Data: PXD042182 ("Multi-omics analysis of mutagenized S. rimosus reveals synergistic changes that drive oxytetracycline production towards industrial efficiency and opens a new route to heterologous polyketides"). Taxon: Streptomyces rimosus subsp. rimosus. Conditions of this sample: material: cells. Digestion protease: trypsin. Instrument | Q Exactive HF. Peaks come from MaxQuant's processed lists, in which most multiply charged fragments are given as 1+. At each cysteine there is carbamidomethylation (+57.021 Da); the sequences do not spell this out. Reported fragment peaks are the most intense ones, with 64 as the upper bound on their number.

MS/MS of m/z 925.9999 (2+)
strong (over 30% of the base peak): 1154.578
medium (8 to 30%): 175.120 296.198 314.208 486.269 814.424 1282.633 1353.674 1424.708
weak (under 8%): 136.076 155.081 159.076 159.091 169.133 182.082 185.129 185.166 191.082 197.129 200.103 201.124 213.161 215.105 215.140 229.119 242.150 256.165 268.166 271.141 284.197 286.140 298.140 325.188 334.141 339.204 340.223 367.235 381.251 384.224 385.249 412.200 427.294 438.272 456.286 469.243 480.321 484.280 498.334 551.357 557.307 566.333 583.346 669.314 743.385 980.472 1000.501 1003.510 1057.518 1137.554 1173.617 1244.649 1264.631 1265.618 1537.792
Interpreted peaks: [(155.08, "internal PG"), (159.09, "Imm-W"), (175.12, "y1"), (185.13, "internal LA"), (185.17, "internal VL-CO"), (197.13, "b2-H2O"), (200.10, "internal AQ"), (201.12, "internal TV"), (213.16, "internal VL"), (215.11, "internal VD"), (215.14, "b2"), (256.17, "internal LAA"), (268.17, "internal APV"), (271.14, "internal AAQ"), (284.20, "internal VLA"), (296.20, "b3-H2O"), (314.21, "b3"), (384.22, "internal LAAQ"), (385.25, "internal TVLA"), (412.20, "internal PGWA"), (427.29, "b4"), (469.24, "y4-NH3"), (480.32, "b5-H2O"), (486.27, "y4"), (498.33, "b5"), (551.36, "b6-H2O"), (557.31, "y5"), (669.31, "internal PGWAWA"), (743.39, "y6"), (814.42, "y7"), (1000.50, "y8"), (1057.52, "y9"), (1137.55, "y10-NH3"), (1154.58, "y10"), (1264.63, "y11-H2O"), (1265.62, "y11-NH3"), (1282.63, "y11"), (1353.67, "y12"), (1424.71, "y13"), (1537.79, "y14")]
Best hit: LTVLAAQPGWAWAPVDR
How sure: almost certain, 99%
Other contenders: nothing close
Theoretical neutral mass: 1849.9839 Da
Error: +0.7 ppm
Intensity explained: 82%
Backbone bonds with an ion: 13 of 16
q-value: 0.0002
From protein: Glutamine synthetase (glnA1, A0ABY3YU97)
Species: Streptomyces rimosus
Order not fixed by the main ion series: L1-T2, P14-D16